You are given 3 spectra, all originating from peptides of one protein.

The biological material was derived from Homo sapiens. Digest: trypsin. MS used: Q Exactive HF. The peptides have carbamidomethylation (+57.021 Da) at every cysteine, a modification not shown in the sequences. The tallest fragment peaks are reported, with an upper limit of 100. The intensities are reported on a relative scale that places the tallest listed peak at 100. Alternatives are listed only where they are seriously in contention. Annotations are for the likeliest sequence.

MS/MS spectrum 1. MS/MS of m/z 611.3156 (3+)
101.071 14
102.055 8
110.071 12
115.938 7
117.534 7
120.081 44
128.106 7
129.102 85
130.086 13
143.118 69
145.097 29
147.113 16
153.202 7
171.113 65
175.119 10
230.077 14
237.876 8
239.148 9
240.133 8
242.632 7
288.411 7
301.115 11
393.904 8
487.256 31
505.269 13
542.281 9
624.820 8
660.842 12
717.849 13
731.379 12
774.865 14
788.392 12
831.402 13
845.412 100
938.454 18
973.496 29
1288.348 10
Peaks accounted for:
175.119,y1
505.269,y5
788.392,y8
845.412,y9
973.496,y10
487.256,y10 2+
624.820,y12 2+
717.849,y14 2+
774.865,y15 2+
831.402,y16 2+
171.113,b2
731.379,b7
542.281,b11-H2O 2+
143.118,a2
230.077,int. ND
301.115,int. NDA
101.071,immonium Q
102.055,immonium E
120.081,immonium F
Match: GLLNDAFQKGGPEGATTR
Confidence: 99%

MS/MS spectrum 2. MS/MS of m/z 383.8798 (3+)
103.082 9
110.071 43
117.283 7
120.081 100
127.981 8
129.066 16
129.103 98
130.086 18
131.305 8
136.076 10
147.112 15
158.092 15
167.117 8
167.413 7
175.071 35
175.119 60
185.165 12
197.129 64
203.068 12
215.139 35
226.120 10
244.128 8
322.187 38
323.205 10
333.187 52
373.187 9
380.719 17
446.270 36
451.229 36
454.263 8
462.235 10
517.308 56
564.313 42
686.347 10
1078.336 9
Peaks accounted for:
175.119,y1
333.187,y3
446.270,y4
517.308,y5
323.205,y6 2+
380.719,y7 2+
158.092,y1-NH3
686.347,b6-H2O
215.139,a2
244.128,int. DK
462.235,int. FDKA
120.081,immonium F
Match: EIFDKAISAR
Confidence: 99%

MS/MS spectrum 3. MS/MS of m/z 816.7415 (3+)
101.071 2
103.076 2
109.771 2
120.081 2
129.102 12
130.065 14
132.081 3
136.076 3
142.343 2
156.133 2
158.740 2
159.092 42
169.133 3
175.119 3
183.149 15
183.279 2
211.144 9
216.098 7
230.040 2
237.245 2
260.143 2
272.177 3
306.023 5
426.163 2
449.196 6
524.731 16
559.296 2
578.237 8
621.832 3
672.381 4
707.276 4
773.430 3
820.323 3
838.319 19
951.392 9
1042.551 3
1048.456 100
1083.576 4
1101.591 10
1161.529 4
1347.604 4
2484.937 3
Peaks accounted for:
175.119,y1
449.196,y3
578.237,y4
707.276,y5
838.319,y6
951.392,y7
1048.456,y8
524.731,y8 2+
1161.529,y9
1347.604,y10
559.296,b5
672.381,b6
773.430,b7
1101.591,b10
820.323,y6-H2O
1083.576,b10-H2O
183.149,int. IP-CO
211.144,int. IP
216.098,int. SQ
260.143,int. MK
101.071,immonium Q
159.092,immonium W
Match: LMKGEITLSQWIPLMEENCR
Confidence: 99%

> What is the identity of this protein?
Bifunctional epoxide hydrolase 2 (EPHX2, P34913).

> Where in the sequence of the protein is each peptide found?
GLLNDAFQKGGPEGATTR (35-52), LMKGEITLSQWIPLMEENCR (53-72), EIFDKAISAR (90-99).

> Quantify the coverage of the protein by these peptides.
Covered residues: 48/555 (9%).